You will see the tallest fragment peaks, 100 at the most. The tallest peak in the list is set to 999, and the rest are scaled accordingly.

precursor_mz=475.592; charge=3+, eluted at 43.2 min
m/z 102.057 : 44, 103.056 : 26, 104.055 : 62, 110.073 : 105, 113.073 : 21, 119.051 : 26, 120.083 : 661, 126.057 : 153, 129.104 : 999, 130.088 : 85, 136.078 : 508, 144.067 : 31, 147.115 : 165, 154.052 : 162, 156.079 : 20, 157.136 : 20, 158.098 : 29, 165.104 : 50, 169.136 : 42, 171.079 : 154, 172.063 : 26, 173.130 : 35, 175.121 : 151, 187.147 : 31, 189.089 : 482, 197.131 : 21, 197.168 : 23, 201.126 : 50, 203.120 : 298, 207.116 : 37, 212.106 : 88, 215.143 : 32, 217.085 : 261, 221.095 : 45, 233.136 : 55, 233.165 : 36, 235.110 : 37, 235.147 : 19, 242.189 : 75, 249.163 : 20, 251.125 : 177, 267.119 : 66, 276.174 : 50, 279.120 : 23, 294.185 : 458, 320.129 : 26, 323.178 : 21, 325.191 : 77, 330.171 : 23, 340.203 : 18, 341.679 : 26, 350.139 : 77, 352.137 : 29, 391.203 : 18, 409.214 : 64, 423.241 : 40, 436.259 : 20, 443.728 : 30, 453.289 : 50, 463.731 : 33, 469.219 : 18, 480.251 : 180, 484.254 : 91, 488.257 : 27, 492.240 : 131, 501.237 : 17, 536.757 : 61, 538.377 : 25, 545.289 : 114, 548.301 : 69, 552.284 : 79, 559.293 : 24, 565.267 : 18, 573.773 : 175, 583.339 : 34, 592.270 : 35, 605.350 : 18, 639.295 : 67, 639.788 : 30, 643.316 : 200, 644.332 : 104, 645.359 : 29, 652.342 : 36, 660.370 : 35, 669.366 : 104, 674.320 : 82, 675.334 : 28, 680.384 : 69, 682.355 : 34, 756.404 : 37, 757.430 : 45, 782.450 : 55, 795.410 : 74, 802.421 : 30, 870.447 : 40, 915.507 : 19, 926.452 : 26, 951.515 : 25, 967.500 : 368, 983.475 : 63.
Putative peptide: SEIKPNIYADFK
Assignment confidence: 99%
Formula: C66H101N15O20 | Calculated monoisotopic mass: 1423.7347 Da | Intensity explained: 61% | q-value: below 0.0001 | Precursor neutral mass: 1423.754 Da
Labelled peaks: 102.057 E immonium, 120.083 F immonium, 129.104 y1-H2O, 130.088 y1-NH3, 136.078 Y immonium, 147.115 y1, 189.089 a2, 207.116 int(YA-CO), 212.106 int(PN), 217.085 b2, 235.110 int(YA), 242.189 int(IK), 276.174 y2-H2O, 294.185 y2, 325.191 int(PNI), 330.171 b3, 340.203 int(KPN), 350.139 int(YAD), 391.203 y3-H2O, 409.214 y3, 453.289 int(IKPN), 480.251 y4, 484.254 y8++, 488.257 int(PNIY), 548.301 y9++, 559.293 int(PNIYA), 643.316 y5, 652.342 b6-NH3, 669.366 b6, 674.320 int(PNIYAD), 756.404 y6, 782.450 b7, 870.447 y7, 967.500 y8
Likely also present: FMYGMDKETFR, 3+, precursor 475.56. Ions: 175.121 y1, 279.120 b2, 423.241 y3, 552.284 y4, 680.384 y5, 795.410 y6, 926.452 y7, 983.475 y8

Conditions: Conditions of this sample: material: bacterial cells; medium: meat simulation medium; time: exponential growth phase. Protease: trypsin. Mass spectrometer Q Exactive HF-X, fragmentation HCD.